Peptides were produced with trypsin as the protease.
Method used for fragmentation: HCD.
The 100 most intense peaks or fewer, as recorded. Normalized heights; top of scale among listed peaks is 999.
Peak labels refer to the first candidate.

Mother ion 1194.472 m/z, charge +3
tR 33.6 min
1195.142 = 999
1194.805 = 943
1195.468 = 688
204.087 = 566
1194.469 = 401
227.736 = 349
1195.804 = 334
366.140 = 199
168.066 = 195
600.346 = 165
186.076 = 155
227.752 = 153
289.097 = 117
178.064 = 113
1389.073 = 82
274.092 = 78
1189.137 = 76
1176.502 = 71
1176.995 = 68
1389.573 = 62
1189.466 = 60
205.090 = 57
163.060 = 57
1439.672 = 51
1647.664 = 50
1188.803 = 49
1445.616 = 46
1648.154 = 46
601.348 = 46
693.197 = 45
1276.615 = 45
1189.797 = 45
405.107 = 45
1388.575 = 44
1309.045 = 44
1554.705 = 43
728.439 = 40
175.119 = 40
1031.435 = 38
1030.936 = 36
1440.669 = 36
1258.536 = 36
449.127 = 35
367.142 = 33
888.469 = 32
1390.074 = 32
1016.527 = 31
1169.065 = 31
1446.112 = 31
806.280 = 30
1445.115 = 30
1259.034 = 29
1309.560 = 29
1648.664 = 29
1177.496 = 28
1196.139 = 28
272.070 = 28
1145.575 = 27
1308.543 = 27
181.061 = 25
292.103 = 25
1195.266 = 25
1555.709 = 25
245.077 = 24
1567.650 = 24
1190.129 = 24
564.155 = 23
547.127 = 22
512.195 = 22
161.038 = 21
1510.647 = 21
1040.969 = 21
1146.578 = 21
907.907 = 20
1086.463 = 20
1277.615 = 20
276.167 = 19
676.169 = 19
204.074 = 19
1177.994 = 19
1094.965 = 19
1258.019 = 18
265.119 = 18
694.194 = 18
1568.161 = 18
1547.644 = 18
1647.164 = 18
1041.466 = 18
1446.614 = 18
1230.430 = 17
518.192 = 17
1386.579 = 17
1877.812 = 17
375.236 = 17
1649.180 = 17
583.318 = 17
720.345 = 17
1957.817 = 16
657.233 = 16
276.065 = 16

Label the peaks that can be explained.
y1 +R (175.12), y2 +T (276.17), y3 +V (375.24), y5 +PQ (600.35), y6 +K (728.44), y7 +C[Carbamidomethyl] (888.47), y8 +Q (1016.53), y9 +E (1145.58), y10 +M (1276.62), y11 +Y (1439.67), y11^2 (720.35), y12 +D (1554.71), y16^2 (1030.94), y17^2 +Q (1094.97), y18^2 +Y (1176.50), y19^2 +Y (1258.02), y20^2 +T (1308.54), y21^2 +C[Carbamidomethyl] (1388.58), y22^2 +L (1445.12), y25^2 +C[Carbamidomethyl]DE (1647.16), b2 +C[Carbamidomethyl]Q (289.10), b3 +C[Carbamidomethyl] (449.13), b4 +D (564.16), b5 +E (693.20), b6 +L (806.28), b9 +C[Carbamidomethyl]TY (1230.43), y5-17 (583.32), y17-17^2 (1086.46), b2-17 (272.07), b4-17 (547.13), b5-17 (676.17), p-17^3 (1188.80), p^3 (1194.47), int. C[Carbamidomethyl]DE (405.11), int. C[Carbamidomethyl]DEL (518.19), y5+i (601.35), b5+i (694.19), y16^2+i (1031.44), y9+i (1146.58), y18^2+i (1177.00), y18^2+2i (1177.50), y18^2+3i (1177.99), p-17^3+i (1189.14), p-17^3+2i (1189.47), p-17^3+3i (1189.80), p^3+i (1194.81), p^3+2i (1195.14), p^3+3i (1195.47), y10+i (1277.62), y20^2+i (1309.05), y21^2+i (1389.07), y21^2+2i (1389.57), y21^2+3i (1390.07), y11+i (1440.67), y22^2+i (1445.62), y22^2+2i (1446.11), y22^2+3i (1446.61), y12+i (1555.71), y25^2+i (1647.66), y25^2+2i (1648.15), y25^2+3i (1648.66)

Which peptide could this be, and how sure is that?
C[Carbamidomethyl]QC[Carbamidomethyl]DELC[Carbamidomethyl]TYYQSC[Carbamidomethyl]C[Carbamidomethyl]VDYMEQC[Carbamidomethyl]KPQVTR (99%)

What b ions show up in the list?
b2, b3, b4, b5, b6 and b9.

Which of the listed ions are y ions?
y1, y2, y3, y5, y6, y7, y8, y9, y10, y11, y12, y16, y17, y18, y19, y20, y21, y22 and y25.

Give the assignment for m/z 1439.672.
Peak at m/z 1439.672, assigned y11: the last 11 residues (YMEQCKPQVTR), charge 1+.

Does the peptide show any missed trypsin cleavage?
The peptide contains none.